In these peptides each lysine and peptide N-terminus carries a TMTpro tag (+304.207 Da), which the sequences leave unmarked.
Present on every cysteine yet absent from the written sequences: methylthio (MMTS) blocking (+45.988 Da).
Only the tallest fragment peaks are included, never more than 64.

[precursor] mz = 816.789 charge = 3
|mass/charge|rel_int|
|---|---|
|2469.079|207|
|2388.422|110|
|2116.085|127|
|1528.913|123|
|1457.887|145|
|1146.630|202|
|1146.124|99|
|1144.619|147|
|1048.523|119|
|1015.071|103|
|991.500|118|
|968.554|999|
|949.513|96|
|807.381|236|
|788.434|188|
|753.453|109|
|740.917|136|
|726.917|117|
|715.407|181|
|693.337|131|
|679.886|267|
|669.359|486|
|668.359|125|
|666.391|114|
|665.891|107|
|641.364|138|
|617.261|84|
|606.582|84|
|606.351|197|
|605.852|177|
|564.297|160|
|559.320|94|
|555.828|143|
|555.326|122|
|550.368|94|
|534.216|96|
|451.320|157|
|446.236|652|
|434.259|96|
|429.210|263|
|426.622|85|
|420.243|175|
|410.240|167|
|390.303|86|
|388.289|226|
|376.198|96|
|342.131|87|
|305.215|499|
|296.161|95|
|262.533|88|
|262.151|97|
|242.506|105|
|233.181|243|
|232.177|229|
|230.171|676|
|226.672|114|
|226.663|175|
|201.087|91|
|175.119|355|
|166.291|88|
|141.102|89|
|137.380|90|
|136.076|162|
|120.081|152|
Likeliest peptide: DGSENLAGKPALQIPSSR
How sure: 99%
PTMs: only the fixed ones
Chemical formula: C93[13C]14H180N26[15N]4O34
Calculated monoisotopic mass: 2447.3629 Da
Share of listed intensity explained: 39%
Cleavages seen: 12 of 17
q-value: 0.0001
Taxon: Homo sapiens
Measured neutral mass: 2447.345 Da
Stretches of unproven order: G2-S3, P10-Q13, P15-S16
Ions assigned: 175.119 [y1 +R]; 262.151 [y2 +S]; 446.236 [y4 +PS]; 559.320 [y5 +I]; 968.554 [y9]; 1457.887 [y11 +GK]; 1528.913 [y12 +A]; 1015.071 [y17(2+)]; 420.243 [b1 +D]; 564.297 [b3 +GS]; 693.337 [b4 +E]; 807.381 [b5 +N]; 991.500 [b7 +LA]; 1048.523 [b8 +G]; 740.917 [b9(2+) +K]; 429.210 [y4-NH3]; 410.240 [internal PALQ]; 305.215 [tag ion]

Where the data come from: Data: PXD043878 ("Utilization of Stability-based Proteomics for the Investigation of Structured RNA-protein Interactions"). Source species: Homo sapiens. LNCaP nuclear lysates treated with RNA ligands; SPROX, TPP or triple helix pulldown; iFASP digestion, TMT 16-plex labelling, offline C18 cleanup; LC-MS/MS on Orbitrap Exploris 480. Sample details: strain: LNCaP; material: nuclear lysate. Proteins were cut into peptides with trypsin. These are HCD spectra acquired on Orbitrap Exploris 480.